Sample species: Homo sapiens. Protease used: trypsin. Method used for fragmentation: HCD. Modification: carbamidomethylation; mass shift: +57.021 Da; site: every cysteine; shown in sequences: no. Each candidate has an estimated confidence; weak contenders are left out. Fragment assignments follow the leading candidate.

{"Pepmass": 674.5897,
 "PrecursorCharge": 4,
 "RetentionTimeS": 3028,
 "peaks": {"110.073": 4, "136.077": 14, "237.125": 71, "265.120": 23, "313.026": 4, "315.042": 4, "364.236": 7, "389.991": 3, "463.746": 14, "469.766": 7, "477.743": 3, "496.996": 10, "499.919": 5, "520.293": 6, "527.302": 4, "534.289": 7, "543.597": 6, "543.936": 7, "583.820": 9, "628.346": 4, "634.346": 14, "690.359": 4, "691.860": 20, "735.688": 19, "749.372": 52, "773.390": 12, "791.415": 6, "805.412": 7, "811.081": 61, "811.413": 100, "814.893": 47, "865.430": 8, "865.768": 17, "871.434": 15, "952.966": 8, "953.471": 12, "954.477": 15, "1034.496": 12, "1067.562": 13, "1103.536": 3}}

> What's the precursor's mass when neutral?
Taking the proton mass 1.00728 off the m/z and then multiplying by 4 gives 2694.330 Da.

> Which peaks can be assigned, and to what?
- y(7)^2+, 469.766
- y(9)^2+ +VE, 583.820
- y(10)^2+ +T, 634.346
- y(11)^2+ +D, 691.860
- y(12)^2+ +D, 749.372
- y(12)^3+, 499.919
- y(13)^3+ +M, 543.597
- y(14)^2+ +L, 871.434
- y(15)^2+ +Y, 952.966
- y(16)^2+ +Y, 1034.496
- y(17)^3+ +H, 735.688
- y(18)^3+ +I, 773.390
- y(19)^3+ +I, 811.081
- y(20)^3+ +Y, 865.430
- b(2) +TY, 265.120
- b(5) +IIH, 628.346
- b(6) +Y, 791.415
- b(7) +Y, 954.477
- b(7)^2+, 477.743
- b(8) +L, 1067.562
- b(8)^2+, 534.289
- b(13)^2+, 814.893
- a(2), 237.125
- internal IIH, 364.236
- internal YIIH, 527.302
- Imm-H, 110.073
- Imm-Y, 136.077
- y(13)^3+ iso1, 543.936
- y(19)^3+ iso1, 811.413
- y(20)^3+ iso1, 865.768
- y(15)^2+ iso1, 953.471

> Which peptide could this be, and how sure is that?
{"TYIIHYYLMDDTVEIREVHER": "almost certain"}

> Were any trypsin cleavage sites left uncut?
1 in total, after R16.

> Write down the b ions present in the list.
b2, b5, b6, b7, b8 and b13.

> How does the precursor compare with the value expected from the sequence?
theoretical_mz=674.5851; error=+6.9 ppm.